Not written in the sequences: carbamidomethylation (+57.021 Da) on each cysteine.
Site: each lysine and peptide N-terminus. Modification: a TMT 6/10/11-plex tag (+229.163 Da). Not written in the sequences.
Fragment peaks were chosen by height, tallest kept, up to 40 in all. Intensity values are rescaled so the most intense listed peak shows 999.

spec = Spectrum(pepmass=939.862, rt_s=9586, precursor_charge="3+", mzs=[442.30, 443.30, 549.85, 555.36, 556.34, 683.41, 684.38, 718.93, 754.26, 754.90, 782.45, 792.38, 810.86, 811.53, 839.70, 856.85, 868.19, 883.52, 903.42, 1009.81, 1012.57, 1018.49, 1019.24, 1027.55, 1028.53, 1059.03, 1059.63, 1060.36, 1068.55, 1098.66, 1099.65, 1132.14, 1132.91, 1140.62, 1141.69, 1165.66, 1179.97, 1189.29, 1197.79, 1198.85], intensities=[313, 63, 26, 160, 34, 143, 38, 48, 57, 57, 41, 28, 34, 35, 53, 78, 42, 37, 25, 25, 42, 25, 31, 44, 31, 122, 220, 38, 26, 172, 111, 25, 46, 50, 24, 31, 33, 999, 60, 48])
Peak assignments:
- 442.30: y4
- 555.36: y5 +L
- 683.41: y6 +Q
- 782.45: y7 +V
- 883.52: y8 +T
- 1012.57: y9 +E
- 1140.62: y11 +GA
- 1197.79: y12 +G
- 1027.55: b8
- 1098.66: b9 +A
- 1132.14: b22++
- 1059.03: b21-H2O++
- 443.30: y4 13C
- 556.34: y5 13C
- 684.38: y6 13C
- 1028.53: b8 13C
- 1099.65: b9 13C
- 1141.69: y11 13C
- 1198.85: y12 13C
Putative IDs:
- ELDAAGQLAPLGAALGGAETVQLPLGR (prob. 90%)
Monoisotopic mass: 2816.5599 Da; Intensity explained: 44%; Bond coverage: 10 of 26; Protein match: Uncharacterized protein (PAPYR_3431, A0ABQ8UPL8); Protein positions: 323-349; Organism: Paratrimastix pyriformis

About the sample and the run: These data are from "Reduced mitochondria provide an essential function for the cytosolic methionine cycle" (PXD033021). The sample under study is from Paratrimastix pyriformis. Recorded for this sample: material: cells; tmt channels: differential centrifugation subcellular fractions (LOPIT). Enzyme used for proteolysis: trypsin. These are CID spectra acquired on Orbitrap Fusion. MS2 resolution: low (0.5 m/z tolerance).